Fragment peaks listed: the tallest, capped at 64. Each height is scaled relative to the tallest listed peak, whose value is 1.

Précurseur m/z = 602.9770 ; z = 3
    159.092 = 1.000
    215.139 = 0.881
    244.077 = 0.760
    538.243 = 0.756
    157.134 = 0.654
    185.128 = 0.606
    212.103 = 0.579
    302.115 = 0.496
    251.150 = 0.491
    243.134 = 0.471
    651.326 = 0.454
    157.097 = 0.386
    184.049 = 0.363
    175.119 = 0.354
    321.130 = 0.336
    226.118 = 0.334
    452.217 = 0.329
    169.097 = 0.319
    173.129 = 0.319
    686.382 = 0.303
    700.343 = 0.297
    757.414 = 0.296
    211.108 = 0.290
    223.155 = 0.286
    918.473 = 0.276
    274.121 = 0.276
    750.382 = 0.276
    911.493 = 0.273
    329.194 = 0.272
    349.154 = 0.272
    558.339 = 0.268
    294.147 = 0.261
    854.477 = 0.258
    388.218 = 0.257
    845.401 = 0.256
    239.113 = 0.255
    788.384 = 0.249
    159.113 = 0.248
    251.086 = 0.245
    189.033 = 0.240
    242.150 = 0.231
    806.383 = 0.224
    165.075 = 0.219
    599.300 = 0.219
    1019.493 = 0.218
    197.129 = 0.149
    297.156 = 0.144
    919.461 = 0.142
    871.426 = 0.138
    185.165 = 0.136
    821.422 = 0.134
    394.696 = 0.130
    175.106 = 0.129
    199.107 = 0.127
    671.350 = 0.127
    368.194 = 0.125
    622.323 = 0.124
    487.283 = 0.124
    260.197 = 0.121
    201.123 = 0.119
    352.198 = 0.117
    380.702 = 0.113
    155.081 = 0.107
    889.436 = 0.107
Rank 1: (fo)-C(cam)IVHIHTPAGAAVSAM(ox)K
Confidence: 0.90
Molecular formula: C77H127N23O23S2
Theoretical neutral mass: 1805.8917 Da
Precursor mass error: +9.7 ppm
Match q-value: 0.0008
Protein's organism: Mus musculus
Precursor neutral mass: 1805.909 Da
Fragment matches: 538.243 is b4+, 302.115 is b2+, 651.326 is b5+, 226.118 is int. PAG, 452.217 is y4+, 686.382 is y8-CH4SO+, 918.473 is y10+, 274.121 is a2+, 750.382 is y8+, 294.147 is y2+, 854.477 is y10-CH4SO+, 388.218 is y4-CH4SO+, 788.384 is b6+, 189.033 is b1+, 242.150 is int. AAV, 297.156 is int. PAGA, 871.426 is b7-H2O+, 821.422 is y9+, 394.696 is b6++, 368.194 is int. PAGAA, 622.323 is y6+, 352.198 is int. IHT, 889.436 is b7+

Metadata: Biological source: Mus musculus. The proteins were cleaved with trypsin. Tandem mass spectra were obtained on Q Exactive by means of HCD fragmentation.